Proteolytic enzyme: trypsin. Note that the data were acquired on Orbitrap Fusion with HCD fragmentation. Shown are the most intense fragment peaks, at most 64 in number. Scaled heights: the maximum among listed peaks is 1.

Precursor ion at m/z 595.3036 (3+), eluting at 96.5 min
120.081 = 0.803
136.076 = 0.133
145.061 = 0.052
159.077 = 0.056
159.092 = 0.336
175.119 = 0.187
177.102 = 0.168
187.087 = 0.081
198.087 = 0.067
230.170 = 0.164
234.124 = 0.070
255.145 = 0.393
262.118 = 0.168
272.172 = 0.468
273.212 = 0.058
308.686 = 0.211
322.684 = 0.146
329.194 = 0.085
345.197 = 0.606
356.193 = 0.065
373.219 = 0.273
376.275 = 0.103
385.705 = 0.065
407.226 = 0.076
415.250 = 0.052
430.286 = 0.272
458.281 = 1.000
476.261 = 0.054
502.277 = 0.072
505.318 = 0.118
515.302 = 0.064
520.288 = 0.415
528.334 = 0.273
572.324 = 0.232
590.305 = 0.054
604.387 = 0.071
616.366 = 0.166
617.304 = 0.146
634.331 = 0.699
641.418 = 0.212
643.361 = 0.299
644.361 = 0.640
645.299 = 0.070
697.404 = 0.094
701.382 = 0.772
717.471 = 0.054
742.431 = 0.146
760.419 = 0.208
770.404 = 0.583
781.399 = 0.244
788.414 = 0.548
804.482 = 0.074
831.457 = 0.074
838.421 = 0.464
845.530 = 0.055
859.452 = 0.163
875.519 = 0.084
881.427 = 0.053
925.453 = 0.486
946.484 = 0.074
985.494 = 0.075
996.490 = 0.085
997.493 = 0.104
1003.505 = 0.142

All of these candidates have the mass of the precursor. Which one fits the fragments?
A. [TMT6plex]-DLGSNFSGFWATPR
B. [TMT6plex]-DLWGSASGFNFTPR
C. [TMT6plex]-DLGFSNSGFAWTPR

B, sequence [TMT6plex]-DLWGSASGFNFTPR.

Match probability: 0.99
Labelled peaks: y1 175.119 | y2 272.172 | y3 373.219 | y4 520.288 | y5 634.331 | y6 781.399 | y7 838.421 | y8 925.453 | y9 996.490 | b1 345.197 | b2 458.281 | b3 644.361 | b4 701.382 | b5 788.414 | b6 859.452 | b7 946.484 | b8 1003.505 | y2-NH3 255.145 | y3-NH3 356.193 | y4-H2O 502.277 | y5-NH3 617.304 | b5-H2O 770.404 | b8-H2O 985.494 | a2 430.286 | a3 616.366 | a5 760.419 | a6 831.457 | GS internal 145.061 | SA internal 159.077 | FN-CO internal 234.124 | FN internal 262.118 | imm. F 120.081 | imm. W 159.092 | tag ion 230.170 | y9 isotope 997.493